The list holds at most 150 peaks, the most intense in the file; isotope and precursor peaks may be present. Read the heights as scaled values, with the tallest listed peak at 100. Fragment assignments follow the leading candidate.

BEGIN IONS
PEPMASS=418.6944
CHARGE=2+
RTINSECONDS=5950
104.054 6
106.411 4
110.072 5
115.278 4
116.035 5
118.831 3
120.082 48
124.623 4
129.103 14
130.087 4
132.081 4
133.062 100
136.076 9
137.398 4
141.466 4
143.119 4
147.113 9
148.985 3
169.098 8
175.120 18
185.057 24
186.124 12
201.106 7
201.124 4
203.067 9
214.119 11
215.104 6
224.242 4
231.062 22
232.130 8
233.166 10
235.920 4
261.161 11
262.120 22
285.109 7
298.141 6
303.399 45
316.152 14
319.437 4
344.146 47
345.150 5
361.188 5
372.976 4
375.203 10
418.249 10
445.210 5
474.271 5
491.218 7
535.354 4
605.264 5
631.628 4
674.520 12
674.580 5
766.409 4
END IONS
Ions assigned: 116.035 y1-NH3, 120.082 imm F, 133.062 y1, 203.067 a2, 214.119 y2-H2O, 215.104 y2-NH3, 231.062 b2, 232.130 y2, 233.166 int LF-CO, 261.161 int LF, 262.120 int FN, 316.152 a3, 344.146 b3, 345.150 b3 isotope, 361.188 int FNV, 375.203 int LFN, 474.271 int LFNV, 491.218 b4, 605.264 b5
ID: DDLFNVN
ID confidence: fairly high
Formula: C36H53N9O14
Theoretical neutral mass: 835.3712 Da
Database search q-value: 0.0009
Protein: Malate dehydrogenase, mitochondrial (Mdh2, Q9VEB1)
Cleavage: one end was not made by the enzyme
Residues the ladder does not order: none

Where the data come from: Organism(s): Drosophila melanogaster. Peptides were generated by digestion with trypsin. Method used for fragmentation: HCD.